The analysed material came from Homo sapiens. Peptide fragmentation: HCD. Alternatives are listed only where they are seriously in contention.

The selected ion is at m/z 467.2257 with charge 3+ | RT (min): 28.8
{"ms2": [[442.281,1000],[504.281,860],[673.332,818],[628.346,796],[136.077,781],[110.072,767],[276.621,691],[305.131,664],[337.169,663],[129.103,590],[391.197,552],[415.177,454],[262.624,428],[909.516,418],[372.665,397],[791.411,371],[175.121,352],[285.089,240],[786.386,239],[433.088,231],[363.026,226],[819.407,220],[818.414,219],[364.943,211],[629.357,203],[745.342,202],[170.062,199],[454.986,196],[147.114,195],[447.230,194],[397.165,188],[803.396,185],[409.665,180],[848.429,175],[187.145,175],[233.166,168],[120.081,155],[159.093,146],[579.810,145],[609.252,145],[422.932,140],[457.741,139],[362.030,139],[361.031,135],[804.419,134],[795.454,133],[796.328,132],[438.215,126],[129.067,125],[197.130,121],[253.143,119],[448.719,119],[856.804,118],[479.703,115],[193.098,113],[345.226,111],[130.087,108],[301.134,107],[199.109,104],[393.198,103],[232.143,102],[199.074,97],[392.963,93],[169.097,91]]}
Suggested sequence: HYNHGYGEPLGR
Estimated confidence: 0.99
Mods: none; Monoisotopic mass: 1398.6429 Da; Precursor mass error: +8.8 ppm; Matched intensity: 38%
Assigned peaks: [(110.072, "H immonium"), (136.077, "Y immonium"), (175.121, "y1"), (232.143, "y2"), (276.621, "b4^2+"), (301.134, "b2"), (305.131, "b5^2+"), (345.226, "y3"), (397.165, "b3-H2O"), (415.177, "b3"), (442.281, "y4"), (479.703, "b8^2+"), (609.252, "b5"), (628.346, "y6"), (791.411, "y7"), (848.429, "y8")]